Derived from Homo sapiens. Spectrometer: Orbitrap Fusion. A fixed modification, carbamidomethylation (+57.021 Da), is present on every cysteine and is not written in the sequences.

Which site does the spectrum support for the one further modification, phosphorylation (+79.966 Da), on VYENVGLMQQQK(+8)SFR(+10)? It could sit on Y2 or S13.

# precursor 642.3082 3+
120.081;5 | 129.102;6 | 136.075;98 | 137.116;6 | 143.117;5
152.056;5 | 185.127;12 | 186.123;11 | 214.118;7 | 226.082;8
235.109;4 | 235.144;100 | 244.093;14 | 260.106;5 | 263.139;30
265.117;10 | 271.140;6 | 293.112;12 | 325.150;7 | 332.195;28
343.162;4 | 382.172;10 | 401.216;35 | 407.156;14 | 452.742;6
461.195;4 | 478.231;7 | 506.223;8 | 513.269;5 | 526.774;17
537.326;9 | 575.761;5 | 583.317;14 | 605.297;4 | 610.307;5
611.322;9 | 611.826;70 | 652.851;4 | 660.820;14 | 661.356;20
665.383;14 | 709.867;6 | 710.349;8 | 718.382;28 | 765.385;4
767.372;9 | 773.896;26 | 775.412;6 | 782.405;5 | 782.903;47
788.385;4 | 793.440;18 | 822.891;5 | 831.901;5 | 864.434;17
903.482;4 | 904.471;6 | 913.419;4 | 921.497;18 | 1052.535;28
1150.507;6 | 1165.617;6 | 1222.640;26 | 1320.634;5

The modification lies on S13, hence VYENVGLMQQQK(+8)S(ph)FR(+10). Localization to S13 is in line with b2 at 263.139, y10++ at 660.820 and y12++ at 767.372; localization to Y2 is not.

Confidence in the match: 99%
Fragment matches:
120.08  imm F
136.08  imm Y
185.13  y1
186.12  internal NV-CO
214.12  internal NV
226.08  internal EN-H2O
235.14  a2
244.09  internal EN
260.11  internal MQ
263.14  b2
265.12  internal YE-CO
271.14  internal NVG
293.11  internal YE
325.15  internal ENV-H2O
332.20  y2
343.16  internal ENV
401.22  y3-H3PO4
407.16  internal YEN
478.23  a4
506.22  b4
526.77  y8-H3PO4++
537.33  y4-H3PO4
575.76  y8++
583.32  y9-H3PO4++
605.30  b5
611.83  y10-H3PO4++
660.82  y10++
661.36  y11-H3PO4++
665.38  y5-H3PO4
710.35  y11++
718.38  y12-H3PO4++
767.37  y12++
775.41  b7
782.90  y13-H3PO4++
793.44  y6-H3PO4
822.89  y13-H2O++
831.90  y13++
864.43  y14-H3PO4++
913.42  y14++
921.50  y7-H3PO4
1052.54  y8-H3PO4
1150.51  y8
1165.62  y9-H3PO4
1222.64  y10-H3PO4
1320.63  y10